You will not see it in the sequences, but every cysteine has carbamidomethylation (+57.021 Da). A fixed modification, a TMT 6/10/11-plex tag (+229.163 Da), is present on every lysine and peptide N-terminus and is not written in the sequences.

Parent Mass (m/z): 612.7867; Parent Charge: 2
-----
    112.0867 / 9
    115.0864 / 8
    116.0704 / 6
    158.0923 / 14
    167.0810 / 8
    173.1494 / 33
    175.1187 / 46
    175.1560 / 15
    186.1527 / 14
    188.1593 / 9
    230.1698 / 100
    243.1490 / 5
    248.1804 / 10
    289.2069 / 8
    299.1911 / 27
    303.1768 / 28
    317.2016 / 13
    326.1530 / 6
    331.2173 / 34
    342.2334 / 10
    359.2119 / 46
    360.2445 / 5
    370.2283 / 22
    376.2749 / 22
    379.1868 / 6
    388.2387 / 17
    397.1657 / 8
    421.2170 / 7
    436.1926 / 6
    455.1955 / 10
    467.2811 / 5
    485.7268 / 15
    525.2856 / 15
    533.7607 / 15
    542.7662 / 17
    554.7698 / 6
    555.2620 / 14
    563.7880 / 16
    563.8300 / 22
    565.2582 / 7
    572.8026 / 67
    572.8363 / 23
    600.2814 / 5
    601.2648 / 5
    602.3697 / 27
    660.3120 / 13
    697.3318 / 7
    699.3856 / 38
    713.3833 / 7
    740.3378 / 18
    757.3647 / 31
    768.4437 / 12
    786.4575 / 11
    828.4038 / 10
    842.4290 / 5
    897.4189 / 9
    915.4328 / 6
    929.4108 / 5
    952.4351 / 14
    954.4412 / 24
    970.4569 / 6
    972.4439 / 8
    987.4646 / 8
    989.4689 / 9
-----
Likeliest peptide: S[Phospho]APPMEGAR 0.99
Elemental formula: C45[13C]4H83N13[15N]O18PS | Calculated mass: 1223.5573 Da | Precursor mass error: +1.3 ppm | Share of listed intensity explained: 32% | Cleavages seen: 5 of 8 | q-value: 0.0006 | Organism: Homo sapiens | Measured neutral mass: 1223.559 Da | Order not shown by the fragments: P4-E6, G7-A8
Peak identities: 175.1187 [y1], 303.1768 [y3], 660.3120 [y6], 757.3647 [y7], 379.1868 [y7²⁺], 828.4038 [y8], 397.1657 [b1], 565.2582 [b3], 158.0923 [y1-NH3], 740.3378 [y7-NH3], 370.2283 [b2-H3PO4], 467.2811 [b3-H3PO4], 326.1530 [PPM internal], 455.1955 [PPME internal], 112.0867 [immonium R-NH3], 230.1698 [cleaved tag]

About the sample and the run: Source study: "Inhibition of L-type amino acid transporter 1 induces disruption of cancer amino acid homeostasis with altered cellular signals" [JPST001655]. organism=Homo sapiens. Conditions of this sample: material: biliary tract cancer cells; strain: KKU-100; time: 15 min; extract: Fe(III)-IMAC phosphopeptide enrichment. The enzyme used for digestion was trypsin. MS instrument: Q Exactive.